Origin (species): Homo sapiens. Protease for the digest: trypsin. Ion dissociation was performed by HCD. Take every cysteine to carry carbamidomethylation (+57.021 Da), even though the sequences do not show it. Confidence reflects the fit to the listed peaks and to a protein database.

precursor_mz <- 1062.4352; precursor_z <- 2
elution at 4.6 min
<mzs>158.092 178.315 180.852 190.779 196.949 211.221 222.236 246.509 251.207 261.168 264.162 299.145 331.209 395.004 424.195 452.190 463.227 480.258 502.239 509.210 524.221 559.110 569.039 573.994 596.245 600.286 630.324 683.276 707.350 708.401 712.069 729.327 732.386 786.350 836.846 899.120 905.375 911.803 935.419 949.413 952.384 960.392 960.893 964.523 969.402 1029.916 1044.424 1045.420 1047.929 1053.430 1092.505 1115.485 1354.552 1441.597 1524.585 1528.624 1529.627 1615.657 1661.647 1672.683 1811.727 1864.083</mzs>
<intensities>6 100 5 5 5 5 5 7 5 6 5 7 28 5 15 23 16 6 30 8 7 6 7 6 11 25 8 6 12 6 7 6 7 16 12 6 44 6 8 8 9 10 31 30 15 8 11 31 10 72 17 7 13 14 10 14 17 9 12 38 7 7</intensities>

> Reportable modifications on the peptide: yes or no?
Reportable modification: yes; deamidation on Q16.

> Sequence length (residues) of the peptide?
It contains 22 residues.

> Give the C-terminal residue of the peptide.
R, that is, arginine.

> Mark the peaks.
158.092 -> y1-NH3, 424.195 -> a4, 452.190 -> b4, 463.227 -> y5, 509.210 -> b5, 596.245 -> b6, 600.286 -> y6, 683.276 -> b7, 729.327 -> y7, 786.350 -> y8, 836.846 -> y18 2+, 905.375 -> y19 2+, 949.413 -> y9, 960.392 -> y20-H2O 2+, 960.893 -> y20-NH3 2+, 969.402 -> y20 2+, 1053.430 -> parent-H2O 2+, 1354.552 -> y14, 1441.597 -> y15, 1524.585 -> b16, 1528.624 -> y16, 1529.627 -> y16 isotope, 1615.657 -> y17, 1661.647 -> b17, 1672.683 -> y18

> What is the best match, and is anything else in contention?
#1 GEQHGSSSGSSSSYGQ(deam)HGSGSR 99%

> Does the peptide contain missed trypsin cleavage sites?
Zero missed sites.

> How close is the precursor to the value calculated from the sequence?
A theoretical m/z of 1062.4341 puts the error at +1.0 ppm.

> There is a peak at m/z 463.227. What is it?
You are looking at y5 at m/z 463.227, which corresponds to the last 5 residues (GSGSR), charge 1+.